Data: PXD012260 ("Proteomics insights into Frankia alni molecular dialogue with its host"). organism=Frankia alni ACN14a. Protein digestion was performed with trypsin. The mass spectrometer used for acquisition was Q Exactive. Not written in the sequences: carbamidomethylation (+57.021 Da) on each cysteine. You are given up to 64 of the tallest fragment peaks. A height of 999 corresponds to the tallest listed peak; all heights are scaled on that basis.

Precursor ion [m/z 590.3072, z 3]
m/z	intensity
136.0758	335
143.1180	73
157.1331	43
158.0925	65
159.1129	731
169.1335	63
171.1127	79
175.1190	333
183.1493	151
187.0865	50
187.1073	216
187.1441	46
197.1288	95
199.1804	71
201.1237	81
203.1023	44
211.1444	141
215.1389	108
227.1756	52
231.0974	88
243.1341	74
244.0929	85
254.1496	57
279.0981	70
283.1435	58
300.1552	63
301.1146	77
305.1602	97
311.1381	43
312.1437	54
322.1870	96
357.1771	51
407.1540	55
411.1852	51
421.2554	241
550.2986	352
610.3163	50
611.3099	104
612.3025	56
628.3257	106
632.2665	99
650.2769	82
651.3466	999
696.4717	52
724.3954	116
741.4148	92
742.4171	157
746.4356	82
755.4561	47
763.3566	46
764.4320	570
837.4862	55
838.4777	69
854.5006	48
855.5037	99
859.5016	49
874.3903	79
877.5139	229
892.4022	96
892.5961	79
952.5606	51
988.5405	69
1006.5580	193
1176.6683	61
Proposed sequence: SVYDQGLEILTEVFR (very strong, 99%)
PTMs: none; Explained intensity: 74%; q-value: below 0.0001; From protein: Aldehyde dehydrogenase (FRAAL0315, Q0RTV7); Protein's organism: Frankia alni; Order not fixed by the main ion series: S1-V2, Y3-Q5
Fragment ions: y1 (175.1190), y2 (322.1870), y3 (421.2554), y4 (550.2986), y5 (651.3466), y6 (764.4320), y7 (877.5139), y8 (1006.5580), y10 (1176.6683), b2 (187.1073), b6 (650.2769), b7 (763.3566), b8 (892.4022), y1-NH3 (158.0925), y2-NH3 (305.1602), y7-H2O (859.5016), y8-H2O (988.5405), b6-H2O (632.2665), b8-H2O (874.3903), a2 (159.1129), GL-CO internal (143.1180), GL internal (171.1127), LT-CO internal (187.1441), LT-H2O internal (197.1288), IL-CO internal (199.1804), TE-CO internal (203.1023), LT internal (215.1389), IL internal (227.1756), TE internal (231.0974), LE internal (243.1341), DQ internal (244.0929), YD internal (279.0981), GLE internal (300.1552), DQG internal (301.1146), YDQ internal (407.1540), immonium Y (136.0758)